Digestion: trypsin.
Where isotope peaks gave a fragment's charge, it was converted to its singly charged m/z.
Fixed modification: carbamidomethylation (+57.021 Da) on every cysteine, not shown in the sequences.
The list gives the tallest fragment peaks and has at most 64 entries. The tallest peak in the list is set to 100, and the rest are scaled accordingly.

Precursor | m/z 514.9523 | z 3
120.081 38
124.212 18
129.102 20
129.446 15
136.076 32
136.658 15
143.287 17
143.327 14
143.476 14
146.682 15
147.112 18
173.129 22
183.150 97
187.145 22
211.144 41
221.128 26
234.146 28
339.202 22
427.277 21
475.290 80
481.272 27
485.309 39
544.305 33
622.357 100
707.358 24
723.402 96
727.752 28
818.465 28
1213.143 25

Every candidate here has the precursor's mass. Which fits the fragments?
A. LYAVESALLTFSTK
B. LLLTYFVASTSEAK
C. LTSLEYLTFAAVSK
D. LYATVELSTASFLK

C, which is LTSLEYLTFAAVSK.

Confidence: 99%
Interpreted peaks: 147.112 = y1, 234.146 = y2, 475.290 = y5, 622.357 = y6, 723.402 = y7, 544.305 = b5, 707.358 = b6, 129.102 = y1-H2O, 818.465 = y8-H2O, 187.145 = a2, 120.081 = imm. F, 136.076 = imm. Y